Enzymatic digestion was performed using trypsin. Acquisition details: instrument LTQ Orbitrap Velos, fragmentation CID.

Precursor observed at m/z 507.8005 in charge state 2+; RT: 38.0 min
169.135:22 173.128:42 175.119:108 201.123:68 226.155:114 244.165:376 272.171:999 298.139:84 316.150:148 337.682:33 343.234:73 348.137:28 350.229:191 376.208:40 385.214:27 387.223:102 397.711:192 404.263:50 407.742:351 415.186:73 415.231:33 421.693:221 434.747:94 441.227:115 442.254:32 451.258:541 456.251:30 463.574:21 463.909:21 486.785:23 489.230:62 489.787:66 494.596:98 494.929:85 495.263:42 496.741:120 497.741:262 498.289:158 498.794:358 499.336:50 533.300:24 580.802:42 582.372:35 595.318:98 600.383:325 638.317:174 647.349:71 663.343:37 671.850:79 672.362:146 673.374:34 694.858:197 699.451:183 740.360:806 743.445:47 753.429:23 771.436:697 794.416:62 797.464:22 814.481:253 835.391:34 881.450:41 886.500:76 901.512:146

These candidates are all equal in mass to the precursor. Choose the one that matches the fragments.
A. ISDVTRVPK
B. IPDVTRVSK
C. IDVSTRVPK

A. How many b and y ions does each candidate match? 15 for A, 3 for B and 9 for C.

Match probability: 0.99
Marked peaks:
173.128  a_2
201.123  b_2
226.155  y_2-H2O
244.165  y_2
298.139  b_3-H2O
316.150  b_3
343.234  y_3
350.229  y_6^2+
407.742  y_7^2+
434.747  b_8^2+
442.254  y_8-H2O^2+
451.258  y_8^2+
498.794  prec-H2O^2+
499.336  y_4
582.372  y_5-H2O
600.383  y_5
672.362  b_6
699.451  y_6
743.445  a_7
753.429  b_7-H2O
771.436  b_7
814.481  y_7
901.512  y_8